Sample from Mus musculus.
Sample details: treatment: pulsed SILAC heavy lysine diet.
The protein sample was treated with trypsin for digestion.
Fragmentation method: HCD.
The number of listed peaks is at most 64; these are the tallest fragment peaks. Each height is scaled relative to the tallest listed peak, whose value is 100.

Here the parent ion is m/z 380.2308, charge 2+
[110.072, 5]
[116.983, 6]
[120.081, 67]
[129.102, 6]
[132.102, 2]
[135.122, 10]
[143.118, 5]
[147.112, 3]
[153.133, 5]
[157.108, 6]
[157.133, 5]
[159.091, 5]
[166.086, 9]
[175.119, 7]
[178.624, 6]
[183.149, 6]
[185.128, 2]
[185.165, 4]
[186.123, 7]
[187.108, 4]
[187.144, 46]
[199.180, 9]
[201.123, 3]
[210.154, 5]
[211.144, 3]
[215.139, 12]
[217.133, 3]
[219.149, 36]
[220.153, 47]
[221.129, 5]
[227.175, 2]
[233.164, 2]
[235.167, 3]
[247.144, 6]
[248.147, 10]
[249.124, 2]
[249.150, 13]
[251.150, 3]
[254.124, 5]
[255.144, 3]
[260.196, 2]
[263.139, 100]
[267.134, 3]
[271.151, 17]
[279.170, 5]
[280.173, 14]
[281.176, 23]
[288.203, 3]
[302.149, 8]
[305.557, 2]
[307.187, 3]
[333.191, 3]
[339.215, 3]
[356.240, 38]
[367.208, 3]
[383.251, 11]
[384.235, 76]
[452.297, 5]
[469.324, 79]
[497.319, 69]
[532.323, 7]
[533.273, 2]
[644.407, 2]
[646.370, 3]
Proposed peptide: IGGIRML
Certainty: likely, 80%
Neutral mass: 758.447 Da
Peak assignments: 132.10 y1; 143.12 a2; 263.14 y2; 384.24 int GGIR; 469.32 a5; 497.32 b5; 532.32 y4; 646.37 y6